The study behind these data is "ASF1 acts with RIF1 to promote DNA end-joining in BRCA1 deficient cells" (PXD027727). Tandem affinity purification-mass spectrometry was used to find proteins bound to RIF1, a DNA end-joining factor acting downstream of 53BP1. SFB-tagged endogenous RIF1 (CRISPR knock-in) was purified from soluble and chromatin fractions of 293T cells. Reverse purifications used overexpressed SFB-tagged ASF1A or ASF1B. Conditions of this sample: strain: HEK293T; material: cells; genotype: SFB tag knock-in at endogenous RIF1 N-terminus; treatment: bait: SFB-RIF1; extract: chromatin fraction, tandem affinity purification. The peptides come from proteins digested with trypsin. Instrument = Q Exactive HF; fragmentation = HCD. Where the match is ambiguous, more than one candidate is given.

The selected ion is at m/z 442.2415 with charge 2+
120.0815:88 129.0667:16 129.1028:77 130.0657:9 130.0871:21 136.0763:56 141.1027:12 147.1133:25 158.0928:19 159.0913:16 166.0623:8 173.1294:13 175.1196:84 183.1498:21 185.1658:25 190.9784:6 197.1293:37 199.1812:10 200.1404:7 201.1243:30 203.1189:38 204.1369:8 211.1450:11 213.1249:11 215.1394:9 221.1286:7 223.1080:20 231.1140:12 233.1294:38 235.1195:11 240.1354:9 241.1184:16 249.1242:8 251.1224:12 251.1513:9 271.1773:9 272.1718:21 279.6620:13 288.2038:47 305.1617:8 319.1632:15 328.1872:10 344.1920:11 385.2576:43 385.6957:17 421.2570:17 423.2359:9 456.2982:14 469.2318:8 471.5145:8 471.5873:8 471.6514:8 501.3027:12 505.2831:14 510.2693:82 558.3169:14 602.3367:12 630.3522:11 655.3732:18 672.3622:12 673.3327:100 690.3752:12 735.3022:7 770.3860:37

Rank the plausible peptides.
LPYSTFR (99%)

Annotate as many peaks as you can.
120.0815 imm. F, 136.0763 imm. Y, 158.0928 y1-NH3, 175.1196 y1, 183.1498 a2, 211.1450 b2, 305.1617 y2-NH3, 385.6957 y6²⁺, 423.2359 y3, 510.2693 y4, 673.3327 y5, 770.3860 y6

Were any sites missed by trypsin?
No site was missed.

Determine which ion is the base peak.
You are looking at y5 at m/z 673.3327, which corresponds to the last 5 residues (YSTFR), charge 1+.